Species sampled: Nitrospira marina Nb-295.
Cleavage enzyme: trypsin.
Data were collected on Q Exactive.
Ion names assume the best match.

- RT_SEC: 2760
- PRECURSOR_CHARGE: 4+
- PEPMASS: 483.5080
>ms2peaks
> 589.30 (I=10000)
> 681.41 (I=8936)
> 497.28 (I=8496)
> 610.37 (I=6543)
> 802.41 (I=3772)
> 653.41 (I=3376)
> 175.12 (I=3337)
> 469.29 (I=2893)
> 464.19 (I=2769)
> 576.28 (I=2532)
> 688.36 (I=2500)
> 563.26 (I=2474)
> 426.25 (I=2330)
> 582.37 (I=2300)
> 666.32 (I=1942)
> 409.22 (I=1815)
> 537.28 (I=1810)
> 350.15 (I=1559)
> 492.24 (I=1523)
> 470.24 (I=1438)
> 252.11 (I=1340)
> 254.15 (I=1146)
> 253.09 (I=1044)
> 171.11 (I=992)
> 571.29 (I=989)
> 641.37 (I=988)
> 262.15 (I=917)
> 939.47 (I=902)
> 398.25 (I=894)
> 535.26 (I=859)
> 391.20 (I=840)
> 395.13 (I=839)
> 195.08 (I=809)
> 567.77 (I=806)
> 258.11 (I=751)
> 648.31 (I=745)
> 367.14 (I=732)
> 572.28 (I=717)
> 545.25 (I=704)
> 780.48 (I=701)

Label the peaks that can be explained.
- 175.12: y1 +R
- 391.20: y3 +TD
- 492.24: y4 +T
- 589.30: y5 +P
- 688.36: y6 +V
- 802.41: y7 +N
- 939.47: y8 +H
- 470.24: y8^2
- 576.28: y10^2 +PD
- 497.28: b5
- 610.37: b6 +L
- 681.41: b7 +A
- 571.29: y5-H2O
- 469.29: a5
- 582.37: a6
- 653.41: a7
- 171.11: AV internal
- 252.11: HN internal
- 253.09: DH internal
- 350.15: PDH internal
- 367.14: DHN internal
- 464.19: PDHN internal
- 563.26: PDHNV internal

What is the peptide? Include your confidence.
RPAATLAVPDHNVPTTDR
Conf.: 98%
Also possible: none

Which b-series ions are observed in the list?
b5, b6 and b7.

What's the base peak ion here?
m/z 589.30 = y5; the last 5 residues (PTTDR), charge 1+.

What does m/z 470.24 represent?
mz=470.24; ion=y8^2; description=the last 8 residues (HNVPTTDR), charge 2+